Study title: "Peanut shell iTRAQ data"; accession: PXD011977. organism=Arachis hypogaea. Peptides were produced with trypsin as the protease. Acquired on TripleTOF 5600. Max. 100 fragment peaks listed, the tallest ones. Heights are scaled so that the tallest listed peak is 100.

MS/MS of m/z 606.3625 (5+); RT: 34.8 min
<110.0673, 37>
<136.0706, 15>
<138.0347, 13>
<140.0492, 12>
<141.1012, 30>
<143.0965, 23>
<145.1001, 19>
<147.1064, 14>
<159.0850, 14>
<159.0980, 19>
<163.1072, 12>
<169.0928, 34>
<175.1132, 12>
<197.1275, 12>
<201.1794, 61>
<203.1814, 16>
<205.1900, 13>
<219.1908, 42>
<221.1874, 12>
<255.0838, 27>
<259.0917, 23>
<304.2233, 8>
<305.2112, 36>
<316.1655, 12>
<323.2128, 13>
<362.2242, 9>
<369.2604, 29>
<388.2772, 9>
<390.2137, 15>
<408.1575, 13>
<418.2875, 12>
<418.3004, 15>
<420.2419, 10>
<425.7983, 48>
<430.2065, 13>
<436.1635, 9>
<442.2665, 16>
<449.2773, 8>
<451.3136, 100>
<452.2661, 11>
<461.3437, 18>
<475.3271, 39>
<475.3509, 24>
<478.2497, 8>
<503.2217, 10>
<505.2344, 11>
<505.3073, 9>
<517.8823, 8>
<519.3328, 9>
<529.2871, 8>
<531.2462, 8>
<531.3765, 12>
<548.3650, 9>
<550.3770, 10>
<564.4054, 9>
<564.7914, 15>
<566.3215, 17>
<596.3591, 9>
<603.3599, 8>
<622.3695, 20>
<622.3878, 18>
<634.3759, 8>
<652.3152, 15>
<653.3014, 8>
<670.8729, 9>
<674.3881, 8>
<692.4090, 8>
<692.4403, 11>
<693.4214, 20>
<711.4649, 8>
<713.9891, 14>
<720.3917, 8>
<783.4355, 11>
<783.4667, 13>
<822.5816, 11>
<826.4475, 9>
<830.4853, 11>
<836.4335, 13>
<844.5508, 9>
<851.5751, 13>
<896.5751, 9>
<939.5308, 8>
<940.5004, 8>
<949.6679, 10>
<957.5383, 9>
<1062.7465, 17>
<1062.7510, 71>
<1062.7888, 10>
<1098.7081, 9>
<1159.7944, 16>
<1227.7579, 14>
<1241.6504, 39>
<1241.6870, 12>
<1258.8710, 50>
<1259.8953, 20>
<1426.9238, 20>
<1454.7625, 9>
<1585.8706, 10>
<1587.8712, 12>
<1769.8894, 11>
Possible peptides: {"[+304.2054]-K[+304.2054]LVLPVPAFNVIN[-17.0265]GGSHAGNK[+304.2054]": "favoured, 70%"}
Observed mass: 3026.776 Da
Ions assigned:
y1	451.3136
y3	622.3878
y4	693.4214
y5	830.4853
y9 2+	564.7914
y10	1241.6504
y11 2+	670.8729
y12	1454.7625
y15	1769.8894
b1 2+	369.2604
b2 2+	425.7983
b3	949.6679
b3 2+	475.3271
b4	1062.7510
b5	1159.7944
b6	1258.8710
b8 2+	713.9891
b10 2+	844.5508
int PAF	316.1655
int PAFN	430.2065
intact tag	305.2112